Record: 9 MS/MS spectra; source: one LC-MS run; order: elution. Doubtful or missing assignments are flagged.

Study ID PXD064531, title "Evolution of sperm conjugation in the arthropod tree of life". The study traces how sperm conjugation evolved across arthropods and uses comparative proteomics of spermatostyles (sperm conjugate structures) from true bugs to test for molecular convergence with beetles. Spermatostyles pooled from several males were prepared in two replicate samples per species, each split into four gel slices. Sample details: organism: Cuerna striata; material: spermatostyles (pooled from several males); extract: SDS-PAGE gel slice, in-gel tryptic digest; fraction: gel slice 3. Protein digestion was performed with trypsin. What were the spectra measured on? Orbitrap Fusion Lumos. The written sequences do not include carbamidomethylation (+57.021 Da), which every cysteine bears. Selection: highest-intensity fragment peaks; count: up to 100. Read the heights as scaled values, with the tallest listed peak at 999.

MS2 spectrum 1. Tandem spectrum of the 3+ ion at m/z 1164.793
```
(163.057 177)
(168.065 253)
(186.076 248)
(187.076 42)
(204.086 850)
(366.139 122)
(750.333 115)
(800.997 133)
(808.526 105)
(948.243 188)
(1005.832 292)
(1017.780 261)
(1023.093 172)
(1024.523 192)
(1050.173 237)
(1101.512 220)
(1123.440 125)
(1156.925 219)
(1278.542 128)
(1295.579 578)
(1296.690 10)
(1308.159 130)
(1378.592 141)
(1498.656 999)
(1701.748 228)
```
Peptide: not identified

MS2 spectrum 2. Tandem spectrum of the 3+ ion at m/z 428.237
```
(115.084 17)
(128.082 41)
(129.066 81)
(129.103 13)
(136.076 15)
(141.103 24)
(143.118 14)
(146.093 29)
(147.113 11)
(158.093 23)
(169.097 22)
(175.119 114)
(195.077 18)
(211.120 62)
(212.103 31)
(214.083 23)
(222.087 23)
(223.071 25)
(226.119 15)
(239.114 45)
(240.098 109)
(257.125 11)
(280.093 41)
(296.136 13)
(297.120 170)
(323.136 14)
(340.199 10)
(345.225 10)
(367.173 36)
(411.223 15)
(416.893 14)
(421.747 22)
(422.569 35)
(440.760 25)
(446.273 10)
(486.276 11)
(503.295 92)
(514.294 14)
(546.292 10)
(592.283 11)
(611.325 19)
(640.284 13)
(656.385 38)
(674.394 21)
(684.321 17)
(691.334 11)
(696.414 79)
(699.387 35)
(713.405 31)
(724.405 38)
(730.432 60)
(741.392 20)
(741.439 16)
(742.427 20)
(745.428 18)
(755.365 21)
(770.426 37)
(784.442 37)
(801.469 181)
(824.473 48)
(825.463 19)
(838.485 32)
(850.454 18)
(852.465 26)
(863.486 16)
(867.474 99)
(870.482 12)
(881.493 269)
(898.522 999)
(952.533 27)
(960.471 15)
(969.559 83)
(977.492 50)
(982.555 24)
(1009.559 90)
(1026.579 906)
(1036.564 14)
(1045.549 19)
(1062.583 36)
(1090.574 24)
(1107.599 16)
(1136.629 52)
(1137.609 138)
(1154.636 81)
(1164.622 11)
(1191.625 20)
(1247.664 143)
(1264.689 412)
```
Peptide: QQQKPQGGQKR
Posterior probability: 0.75
Fragment annotation: y1-17 158.093; y1 175.119; int. PQ 226.119; b2-18 239.114; b2-17 240.098; b2 257.125; b3-18 367.173; y7 770.426; y8-17 881.493; y8 898.522; y9-17 1009.559; y9 1026.579; b10-18 1090.574; y10-17 1137.609; y10 1154.636

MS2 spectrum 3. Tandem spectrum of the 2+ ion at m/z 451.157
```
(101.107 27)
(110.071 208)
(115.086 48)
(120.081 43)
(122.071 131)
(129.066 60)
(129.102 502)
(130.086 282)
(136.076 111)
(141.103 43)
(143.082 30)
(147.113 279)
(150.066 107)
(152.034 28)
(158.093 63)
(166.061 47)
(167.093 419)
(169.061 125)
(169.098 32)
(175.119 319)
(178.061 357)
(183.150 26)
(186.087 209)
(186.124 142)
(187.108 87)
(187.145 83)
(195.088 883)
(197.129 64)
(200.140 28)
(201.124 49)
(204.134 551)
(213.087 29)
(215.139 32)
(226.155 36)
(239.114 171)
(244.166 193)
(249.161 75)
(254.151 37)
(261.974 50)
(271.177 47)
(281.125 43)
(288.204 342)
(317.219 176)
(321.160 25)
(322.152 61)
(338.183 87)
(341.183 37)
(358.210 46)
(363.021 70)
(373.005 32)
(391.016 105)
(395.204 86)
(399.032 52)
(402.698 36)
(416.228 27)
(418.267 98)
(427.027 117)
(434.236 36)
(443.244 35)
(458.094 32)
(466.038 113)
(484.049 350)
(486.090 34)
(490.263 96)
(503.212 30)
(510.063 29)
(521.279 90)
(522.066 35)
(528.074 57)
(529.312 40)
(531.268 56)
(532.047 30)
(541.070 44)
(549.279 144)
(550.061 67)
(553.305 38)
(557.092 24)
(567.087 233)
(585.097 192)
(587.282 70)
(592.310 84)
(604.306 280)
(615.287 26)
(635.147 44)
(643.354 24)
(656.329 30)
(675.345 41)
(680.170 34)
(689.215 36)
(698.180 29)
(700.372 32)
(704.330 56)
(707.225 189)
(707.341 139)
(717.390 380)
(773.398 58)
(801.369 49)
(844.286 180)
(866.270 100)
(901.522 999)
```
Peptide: no confident match

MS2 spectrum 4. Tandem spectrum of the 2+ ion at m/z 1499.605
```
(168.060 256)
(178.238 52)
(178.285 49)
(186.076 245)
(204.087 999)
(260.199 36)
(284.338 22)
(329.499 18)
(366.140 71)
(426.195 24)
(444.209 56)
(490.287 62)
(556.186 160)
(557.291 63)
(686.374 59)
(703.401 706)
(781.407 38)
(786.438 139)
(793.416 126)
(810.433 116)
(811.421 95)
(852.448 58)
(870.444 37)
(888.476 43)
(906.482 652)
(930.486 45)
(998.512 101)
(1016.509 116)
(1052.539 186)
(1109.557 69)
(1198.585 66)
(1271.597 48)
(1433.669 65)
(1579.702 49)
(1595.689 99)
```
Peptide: no peptide assigned

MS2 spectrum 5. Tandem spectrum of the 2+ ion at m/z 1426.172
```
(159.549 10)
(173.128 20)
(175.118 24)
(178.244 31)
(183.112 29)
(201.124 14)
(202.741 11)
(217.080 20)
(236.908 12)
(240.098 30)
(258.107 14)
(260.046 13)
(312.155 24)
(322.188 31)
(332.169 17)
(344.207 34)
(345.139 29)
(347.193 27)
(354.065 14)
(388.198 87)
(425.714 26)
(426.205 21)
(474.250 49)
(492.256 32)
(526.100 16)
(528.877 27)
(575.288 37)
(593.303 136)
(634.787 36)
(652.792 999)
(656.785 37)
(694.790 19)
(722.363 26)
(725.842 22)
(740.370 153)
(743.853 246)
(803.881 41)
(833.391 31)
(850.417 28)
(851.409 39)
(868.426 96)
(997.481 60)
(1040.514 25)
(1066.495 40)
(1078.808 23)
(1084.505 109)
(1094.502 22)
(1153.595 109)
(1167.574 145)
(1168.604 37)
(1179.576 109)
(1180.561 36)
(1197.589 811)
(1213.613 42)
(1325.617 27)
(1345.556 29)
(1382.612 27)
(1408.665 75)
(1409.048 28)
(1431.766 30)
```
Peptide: not identified

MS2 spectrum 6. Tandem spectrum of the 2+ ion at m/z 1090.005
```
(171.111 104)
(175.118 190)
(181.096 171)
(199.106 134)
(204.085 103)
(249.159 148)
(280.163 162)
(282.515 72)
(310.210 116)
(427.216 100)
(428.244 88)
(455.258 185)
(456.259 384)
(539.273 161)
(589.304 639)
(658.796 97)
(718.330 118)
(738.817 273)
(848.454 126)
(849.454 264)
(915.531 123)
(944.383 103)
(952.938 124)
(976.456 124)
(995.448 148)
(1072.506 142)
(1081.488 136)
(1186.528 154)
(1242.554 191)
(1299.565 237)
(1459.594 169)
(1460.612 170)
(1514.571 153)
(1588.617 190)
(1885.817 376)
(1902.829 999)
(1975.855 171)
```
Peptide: none found

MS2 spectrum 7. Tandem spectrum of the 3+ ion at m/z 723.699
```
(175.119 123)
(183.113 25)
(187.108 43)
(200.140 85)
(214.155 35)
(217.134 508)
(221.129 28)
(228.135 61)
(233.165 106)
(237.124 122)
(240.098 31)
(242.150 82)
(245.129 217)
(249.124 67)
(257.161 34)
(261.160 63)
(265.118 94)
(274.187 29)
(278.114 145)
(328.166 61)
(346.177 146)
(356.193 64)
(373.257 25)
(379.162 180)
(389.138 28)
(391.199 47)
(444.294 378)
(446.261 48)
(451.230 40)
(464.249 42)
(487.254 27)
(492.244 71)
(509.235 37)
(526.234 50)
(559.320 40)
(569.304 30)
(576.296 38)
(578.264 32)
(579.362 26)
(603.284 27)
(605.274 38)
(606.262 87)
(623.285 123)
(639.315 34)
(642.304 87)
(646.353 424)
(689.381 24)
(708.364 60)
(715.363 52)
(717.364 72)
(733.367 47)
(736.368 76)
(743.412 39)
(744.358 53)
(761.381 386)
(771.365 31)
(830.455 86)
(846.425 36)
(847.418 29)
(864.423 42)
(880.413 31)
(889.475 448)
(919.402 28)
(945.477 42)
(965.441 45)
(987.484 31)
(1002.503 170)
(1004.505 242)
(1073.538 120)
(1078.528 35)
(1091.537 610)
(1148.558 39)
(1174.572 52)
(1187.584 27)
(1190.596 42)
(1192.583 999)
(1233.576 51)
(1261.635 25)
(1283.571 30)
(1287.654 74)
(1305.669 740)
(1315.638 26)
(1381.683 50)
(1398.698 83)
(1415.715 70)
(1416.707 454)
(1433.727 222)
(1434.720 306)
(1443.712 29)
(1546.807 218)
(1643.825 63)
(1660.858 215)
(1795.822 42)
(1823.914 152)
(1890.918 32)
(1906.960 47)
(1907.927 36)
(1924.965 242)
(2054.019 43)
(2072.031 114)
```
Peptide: none found

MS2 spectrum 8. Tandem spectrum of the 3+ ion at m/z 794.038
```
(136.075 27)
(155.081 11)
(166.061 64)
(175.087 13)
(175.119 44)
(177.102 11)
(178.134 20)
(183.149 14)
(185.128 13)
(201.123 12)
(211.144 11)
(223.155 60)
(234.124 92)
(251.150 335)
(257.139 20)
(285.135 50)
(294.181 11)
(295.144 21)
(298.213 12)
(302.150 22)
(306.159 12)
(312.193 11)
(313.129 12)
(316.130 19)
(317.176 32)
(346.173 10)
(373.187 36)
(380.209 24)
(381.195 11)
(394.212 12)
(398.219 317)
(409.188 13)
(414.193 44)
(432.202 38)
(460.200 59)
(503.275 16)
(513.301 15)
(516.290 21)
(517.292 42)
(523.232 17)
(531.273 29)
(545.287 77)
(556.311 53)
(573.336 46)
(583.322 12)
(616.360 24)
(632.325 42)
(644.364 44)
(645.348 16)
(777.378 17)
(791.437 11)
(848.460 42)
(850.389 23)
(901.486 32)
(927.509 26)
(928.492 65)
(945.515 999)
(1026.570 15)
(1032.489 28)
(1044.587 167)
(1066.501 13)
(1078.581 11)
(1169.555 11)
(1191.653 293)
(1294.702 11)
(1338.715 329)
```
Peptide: unknown
Some peaks fit a peptide that may have been co-isolated: LHFFVPGFAPLTSR [z=2] - y1 175.119; b2 251.150; b3 398.219; b4 545.287; y5 573.336; y7 791.437; y8 848.460; y9 945.515; y10 1044.587; y11 1191.653; y12 1338.715

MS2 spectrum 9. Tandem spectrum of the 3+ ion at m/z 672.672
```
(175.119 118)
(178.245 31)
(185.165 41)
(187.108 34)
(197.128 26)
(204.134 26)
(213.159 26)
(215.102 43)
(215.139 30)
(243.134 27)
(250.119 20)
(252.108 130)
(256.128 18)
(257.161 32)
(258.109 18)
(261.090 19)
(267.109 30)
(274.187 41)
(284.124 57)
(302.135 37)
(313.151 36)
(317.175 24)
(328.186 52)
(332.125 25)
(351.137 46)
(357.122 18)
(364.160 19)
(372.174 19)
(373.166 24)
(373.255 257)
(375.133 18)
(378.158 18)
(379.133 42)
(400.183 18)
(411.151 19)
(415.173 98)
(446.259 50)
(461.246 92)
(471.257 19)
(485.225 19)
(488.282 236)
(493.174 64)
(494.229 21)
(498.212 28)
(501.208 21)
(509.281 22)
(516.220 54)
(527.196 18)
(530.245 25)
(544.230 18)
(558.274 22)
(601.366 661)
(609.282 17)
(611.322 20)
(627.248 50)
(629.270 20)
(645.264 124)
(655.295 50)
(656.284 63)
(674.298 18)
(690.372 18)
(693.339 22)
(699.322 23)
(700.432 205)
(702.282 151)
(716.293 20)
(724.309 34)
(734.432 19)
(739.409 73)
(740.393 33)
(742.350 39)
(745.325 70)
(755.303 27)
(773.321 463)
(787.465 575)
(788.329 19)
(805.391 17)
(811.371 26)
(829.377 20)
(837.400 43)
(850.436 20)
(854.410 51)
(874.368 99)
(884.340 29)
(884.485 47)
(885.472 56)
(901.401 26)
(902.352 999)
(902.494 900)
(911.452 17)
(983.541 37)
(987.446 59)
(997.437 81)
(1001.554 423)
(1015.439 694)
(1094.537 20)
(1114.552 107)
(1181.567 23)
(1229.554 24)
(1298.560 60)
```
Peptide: unidentified